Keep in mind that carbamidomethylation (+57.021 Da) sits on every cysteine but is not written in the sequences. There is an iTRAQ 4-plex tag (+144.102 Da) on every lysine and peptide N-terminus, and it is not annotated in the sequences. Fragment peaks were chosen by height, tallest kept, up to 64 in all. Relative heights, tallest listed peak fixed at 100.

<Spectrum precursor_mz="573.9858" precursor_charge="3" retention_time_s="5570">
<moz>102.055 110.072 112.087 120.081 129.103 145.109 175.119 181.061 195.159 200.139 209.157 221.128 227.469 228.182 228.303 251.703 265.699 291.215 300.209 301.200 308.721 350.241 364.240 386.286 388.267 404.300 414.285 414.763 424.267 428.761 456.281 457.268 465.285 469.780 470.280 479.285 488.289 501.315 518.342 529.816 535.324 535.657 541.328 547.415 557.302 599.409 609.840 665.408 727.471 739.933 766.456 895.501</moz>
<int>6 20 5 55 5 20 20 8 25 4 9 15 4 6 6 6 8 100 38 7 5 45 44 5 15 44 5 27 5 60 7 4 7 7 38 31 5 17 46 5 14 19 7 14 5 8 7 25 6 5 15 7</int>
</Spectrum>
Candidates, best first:
  KLS(ph)QETFNIK (firm, 99%)
Theoretical neutral mass: 1718.9334 Da
Intensity explained: 60%
Bond coverage: 8 of 9
Residues whose order the peaks leave open: S3-Q4
Fragment assignments: y1 291.215, b5-H3PO4²⁺ 428.761, imm. F 120.081, y3 518.342, b4-H3PO4²⁺ 364.240, y2 404.300, b3-H3PO4²⁺ 300.209, b6-H3PO4²⁺ 479.285, y4 665.408, whole tag 145.109, y3-NH3 501.315, y5 766.456, b1²⁺ 209.157, b3-H3PO4 599.409, b2²⁺ 265.699, y6 895.501, precursor-H3PO4³⁺ 541.328, b8-H3PO4²⁺ 609.840, b4-H3PO4 727.471, imm. E 102.055, y2-H2O 386.286

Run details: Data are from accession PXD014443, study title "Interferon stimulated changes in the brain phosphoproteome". Derived from Mus musculus. Recorded for this sample: material: primary astrocytes; extract: singly phosphorylated peptides; fraction: 2. Digestion protease: trypsin. Measured on Q Exactive.